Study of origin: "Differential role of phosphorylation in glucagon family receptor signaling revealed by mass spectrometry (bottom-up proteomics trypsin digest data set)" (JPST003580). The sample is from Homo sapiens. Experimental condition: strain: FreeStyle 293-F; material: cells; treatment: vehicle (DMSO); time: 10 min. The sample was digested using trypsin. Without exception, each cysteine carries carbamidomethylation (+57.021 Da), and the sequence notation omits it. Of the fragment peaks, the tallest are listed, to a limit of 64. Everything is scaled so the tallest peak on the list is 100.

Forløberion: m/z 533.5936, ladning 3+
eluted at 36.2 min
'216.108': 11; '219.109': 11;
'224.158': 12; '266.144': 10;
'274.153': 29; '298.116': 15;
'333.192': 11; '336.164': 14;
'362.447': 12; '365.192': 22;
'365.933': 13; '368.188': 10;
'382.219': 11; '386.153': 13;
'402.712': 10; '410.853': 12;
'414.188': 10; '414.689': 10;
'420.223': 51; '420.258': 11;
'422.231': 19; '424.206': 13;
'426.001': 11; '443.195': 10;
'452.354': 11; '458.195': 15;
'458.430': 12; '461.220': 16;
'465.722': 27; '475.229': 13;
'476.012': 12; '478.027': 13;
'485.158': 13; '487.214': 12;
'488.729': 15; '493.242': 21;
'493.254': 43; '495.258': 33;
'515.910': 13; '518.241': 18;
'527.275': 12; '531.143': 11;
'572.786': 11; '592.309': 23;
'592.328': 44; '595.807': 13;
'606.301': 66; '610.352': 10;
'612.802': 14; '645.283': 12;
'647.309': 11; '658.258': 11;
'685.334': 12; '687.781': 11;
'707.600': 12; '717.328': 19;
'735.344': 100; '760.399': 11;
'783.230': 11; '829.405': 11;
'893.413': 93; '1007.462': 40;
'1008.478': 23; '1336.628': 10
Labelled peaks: y2+ +WK at 333.19; y3+ +S at 420.22; y4+ +W at 606.30; y5+ +E at 735.34; y7+ +GT at 893.41; y8+ +N at 1007.46; b3+ +LHN at 365.19; b4+ +Q at 493.25; y5-H2O+ at 717.33; b8-NH3++ at 424.21; b9-NH3++ at 488.73
Assignment: LHNQVNGTEWSWK
Chance of being right: 0.99
Modified residues: none; Chemical formula: C72H103N21O21; Calculated mass: 1597.7637 Da; Precursor error: -3.0 ppm; Bond coverage: 8 of 12; From protein: Exportin-1 (XPO1, O14980); Order not shown by the fragments: L1-N3, G7-T8, W12-K13